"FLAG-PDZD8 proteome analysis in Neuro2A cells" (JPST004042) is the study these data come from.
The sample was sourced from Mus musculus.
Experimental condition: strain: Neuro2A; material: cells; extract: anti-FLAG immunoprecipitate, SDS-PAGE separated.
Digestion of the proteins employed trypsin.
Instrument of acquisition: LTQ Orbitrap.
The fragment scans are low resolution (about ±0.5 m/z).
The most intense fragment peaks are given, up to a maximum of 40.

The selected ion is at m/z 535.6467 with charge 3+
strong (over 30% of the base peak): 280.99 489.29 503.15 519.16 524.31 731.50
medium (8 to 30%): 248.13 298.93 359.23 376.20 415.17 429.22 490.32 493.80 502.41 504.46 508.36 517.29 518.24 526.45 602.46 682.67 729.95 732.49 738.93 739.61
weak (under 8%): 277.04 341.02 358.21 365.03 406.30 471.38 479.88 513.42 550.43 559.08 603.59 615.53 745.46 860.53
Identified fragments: 489.29 -> y4 | 731.50 -> y6 | 602.46 -> y5 | 682.67 -> y11++ | 738.93 -> y12++ | 490.32 -> y4 iso1 | 502.41 -> b8++ | 504.46 -> y8++ | 376.20 -> y3 | 359.23 -> y3-NH3 | 729.95 -> b12++ or y12-H2O++ | 732.49 -> y6 iso1 | 248.13 -> y2 | 603.59 -> y5 iso1 | 860.53 -> y7 | 559.08 -> b9++ | 745.46 -> b6 | 615.53 -> b10++ | 358.21 -> y3-H2O | 471.38 -> y4-H2O
Leading candidate: KIKVEFEELLQTK
Confidence: 99%
Runners-up: none found
Mods: none
Elemental formula: C74H125N17O22
Theoretical neutral mass: 1603.9185 Da
Share of listed intensity explained: 36%
Cleavages seen: 9 of 12
Observed mass: 1603.918 Da
Order not shown by the fragments: K3-E5, T12-K13